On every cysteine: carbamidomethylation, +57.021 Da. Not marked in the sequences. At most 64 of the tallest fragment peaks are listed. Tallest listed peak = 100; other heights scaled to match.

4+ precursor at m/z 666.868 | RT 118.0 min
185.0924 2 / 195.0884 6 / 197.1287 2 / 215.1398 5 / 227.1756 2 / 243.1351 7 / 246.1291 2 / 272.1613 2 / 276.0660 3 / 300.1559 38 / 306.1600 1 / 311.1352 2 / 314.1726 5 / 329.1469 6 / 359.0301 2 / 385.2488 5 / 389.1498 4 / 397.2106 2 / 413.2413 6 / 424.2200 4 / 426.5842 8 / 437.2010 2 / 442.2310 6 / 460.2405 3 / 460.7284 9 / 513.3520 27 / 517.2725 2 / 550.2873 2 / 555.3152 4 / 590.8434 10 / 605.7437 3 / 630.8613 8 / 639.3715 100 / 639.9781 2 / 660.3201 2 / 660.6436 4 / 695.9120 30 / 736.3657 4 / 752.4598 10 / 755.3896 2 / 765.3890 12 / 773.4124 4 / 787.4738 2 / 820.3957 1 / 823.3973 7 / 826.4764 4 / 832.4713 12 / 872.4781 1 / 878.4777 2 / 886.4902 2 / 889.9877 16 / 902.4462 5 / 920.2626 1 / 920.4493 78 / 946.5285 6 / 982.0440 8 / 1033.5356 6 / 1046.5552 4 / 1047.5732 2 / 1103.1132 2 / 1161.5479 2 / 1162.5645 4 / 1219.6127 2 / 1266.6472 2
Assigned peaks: 639.3715 (y11++); 300.1559 (int. ALD); 695.9120 (y12++); 513.3520 (y4+); 889.9877 (y15++); 832.4713 (y14++); 590.8434 (y10++); 752.4598 (y13++); 982.0440 (y17++); 426.5842 (y11+++); 630.8613 (y11-NH3++); 243.1351 (int. LE); 329.1469 (b4-H2O+); 442.2310 (b5-H2O+); 946.5285 (y16++); 314.1726 (int. LEA); 215.1398 (int. TL); 826.4764 (y7+); 1046.5552 (y18++); 389.1498 (int. LDC); 773.4124 (b8+); 555.3152 (y14+++); 276.0660 (int. DC); 460.2405 (b5+); 1161.5479 (b11+); 755.3896 (b8-H2O+); 227.1756 (int. LL); 886.4902 (b9+); 1103.1132 (y19++); 197.1287 (int. TL-H2O)
Suggested sequence: SGTTLLEALDCILPPTRPTDKPLR
How sure: very strong, 99%
Close rivals: -
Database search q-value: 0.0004; Taxon: Mus musculus; Measured neutral mass: 2663.443 Da; Termini: one end was not made by the enzyme; Order not fixed by the main ion series: S1-L5, P15-R17, P18-D20, K21-R24

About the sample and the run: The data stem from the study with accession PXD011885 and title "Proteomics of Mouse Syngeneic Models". The origin of the sample is Mus musculus. Conditions of this sample: strain: EL4; tumor type: T cell lymphoma; extract: membrane-enriched fraction. Digestion of the proteins employed trypsin. Instrument: Q Exactive; fragmentation: HCD.